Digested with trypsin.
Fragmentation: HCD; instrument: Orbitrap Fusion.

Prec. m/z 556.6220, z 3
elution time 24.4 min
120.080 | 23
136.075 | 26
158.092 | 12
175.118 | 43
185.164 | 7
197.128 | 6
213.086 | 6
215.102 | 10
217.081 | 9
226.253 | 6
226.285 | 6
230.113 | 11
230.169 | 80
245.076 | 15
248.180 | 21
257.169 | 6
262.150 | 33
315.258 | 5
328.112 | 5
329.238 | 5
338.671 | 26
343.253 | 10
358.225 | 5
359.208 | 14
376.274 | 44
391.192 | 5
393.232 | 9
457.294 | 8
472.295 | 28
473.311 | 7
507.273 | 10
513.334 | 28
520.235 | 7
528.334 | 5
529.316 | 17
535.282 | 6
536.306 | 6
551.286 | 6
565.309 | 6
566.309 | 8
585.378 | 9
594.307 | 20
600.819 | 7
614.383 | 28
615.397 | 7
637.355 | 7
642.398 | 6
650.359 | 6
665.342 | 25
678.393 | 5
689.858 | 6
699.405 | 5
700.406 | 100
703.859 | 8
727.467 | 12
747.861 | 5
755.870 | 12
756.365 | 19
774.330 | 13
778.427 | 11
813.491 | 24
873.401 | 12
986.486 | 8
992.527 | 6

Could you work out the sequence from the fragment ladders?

Precursor m/z 556.6220, charge 3+, neutral mass 1666.844 Da.

y series (read from the C-terminus; start 19.018, water plus a proton):
y1 175.118: +156.100 = R
y2 262.150: +87.032 = S
y3 391.192: +129.042 = E
y4 520.235: +129.043 = E
Intact peptide (MH+) less the final y ion: 1147.62 = a gap, left open

b ladder as read from the N-terminus, with a proton (1.007) as the base:
b1 393.232: +392.225 = Y with the terminal +229.16
b2 507.273: +114.041 = N
b3 594.307: +87.034 = S
b4 665.342: +71.035 = A
b5 778.427: +113.085 = L/I
b7 992.527: +214.100 = a gap consistent with D + V

Between the cleavages of b 992.527 and y 520.235, by the precursor mass: 156.10 = R

From these steps alone: [TMT6plex]-YNSAL<214.100>REESR. L = Leu or Ile.

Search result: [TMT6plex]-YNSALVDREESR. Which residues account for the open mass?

VD accounts for the 214.100 gap (calc. 214.095).
Calculated mass 1666.848 Da; observed 1666.844 Da.

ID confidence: 0.99
Interpreted peaks:
136.075,Imm-Y
158.092,y1-NH3
175.118,y1
230.169,intact tag
262.150,y2
338.671,y5++
391.192,y3
393.232,b1
507.273,b2
520.235,y4
566.309,a3
594.307,b3
665.342,b4
703.859,b10++
774.330,y6-NH3
778.427,b5
873.401,y7-NH3
986.486,y8-NH3
992.527,b7